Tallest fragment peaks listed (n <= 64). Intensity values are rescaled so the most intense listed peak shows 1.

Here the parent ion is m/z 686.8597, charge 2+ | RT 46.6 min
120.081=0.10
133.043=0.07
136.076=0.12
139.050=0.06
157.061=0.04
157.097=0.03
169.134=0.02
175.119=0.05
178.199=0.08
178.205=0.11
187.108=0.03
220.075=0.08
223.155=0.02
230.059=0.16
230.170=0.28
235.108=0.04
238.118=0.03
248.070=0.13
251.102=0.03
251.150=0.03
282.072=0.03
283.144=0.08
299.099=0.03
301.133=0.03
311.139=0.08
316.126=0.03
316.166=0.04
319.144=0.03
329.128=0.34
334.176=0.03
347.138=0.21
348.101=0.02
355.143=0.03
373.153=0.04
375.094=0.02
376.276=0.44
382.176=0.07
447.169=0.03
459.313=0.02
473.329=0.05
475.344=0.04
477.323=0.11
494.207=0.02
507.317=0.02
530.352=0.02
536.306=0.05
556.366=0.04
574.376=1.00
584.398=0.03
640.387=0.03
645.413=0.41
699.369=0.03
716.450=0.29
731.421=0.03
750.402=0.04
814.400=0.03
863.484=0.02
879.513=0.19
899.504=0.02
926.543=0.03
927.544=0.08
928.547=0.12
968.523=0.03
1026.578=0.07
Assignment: C[Carbamidomethyl]SVFYAAPTK[TMT6plex] (prob. 99%)
Precursor mass error: -0.8 ppm; Stretches of unproven order: C1-S2
Marked peaks: 574.38 y(3), 376.28 y(1), 645.41 y(4), 329.13 b(3)-H2O, 716.45 y(5), 230.17 intact tag, 347.14 b(3), 879.51 y(6), 230.06 b(2)-H2O, 248.07 b(2), 136.08 immonium Y, 477.32 y(2), 120.08 immonium F, 283.14 int FY-CO, 311.14 int FY, 220.08 a(2), 133.04 a(1), 1026.58 y(7), 382.18 int FYA, 556.37 y(3)-H2O, 235.11 int YA, 316.17 int SVF-H2O, 334.18 int SVF, 319.14 a(3), 187.11 int SV, 494.21 b(4), 459.31 y(2)-H2O

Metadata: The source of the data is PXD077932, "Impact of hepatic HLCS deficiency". Sample organism: Mus musculus. Proteolytic enzyme: trypsin. MS2 spectra: HCD, acquired on Orbitrap Fusion Lumos.